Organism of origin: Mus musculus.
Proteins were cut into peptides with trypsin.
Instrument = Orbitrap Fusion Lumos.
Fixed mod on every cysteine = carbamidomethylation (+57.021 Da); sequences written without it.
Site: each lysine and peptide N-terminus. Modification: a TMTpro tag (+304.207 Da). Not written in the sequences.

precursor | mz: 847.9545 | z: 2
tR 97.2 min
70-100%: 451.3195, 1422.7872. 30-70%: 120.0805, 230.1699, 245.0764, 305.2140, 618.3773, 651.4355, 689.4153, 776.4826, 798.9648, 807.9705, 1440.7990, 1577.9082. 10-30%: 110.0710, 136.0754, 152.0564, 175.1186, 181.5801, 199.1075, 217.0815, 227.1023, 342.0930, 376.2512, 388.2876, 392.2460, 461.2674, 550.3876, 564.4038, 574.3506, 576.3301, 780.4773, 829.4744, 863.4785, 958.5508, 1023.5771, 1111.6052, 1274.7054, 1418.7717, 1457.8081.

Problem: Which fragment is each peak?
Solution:
- 451.3195: y1+
- 564.4038: y2+
- 651.4355: y3+
- 780.4773: y4+
- 1023.5771: y6+
- 392.2460: b1+
- 461.2674: b2-H3PO4+
- 574.3506: b3-H3PO4+
- 798.9648: p-H3PO4++
- 305.2140: intact tag

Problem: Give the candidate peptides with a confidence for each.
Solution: SS[+79.9663]LGWESLK
Confidence: confident

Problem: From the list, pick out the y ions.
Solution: y1, y2, y3, y4 and y6.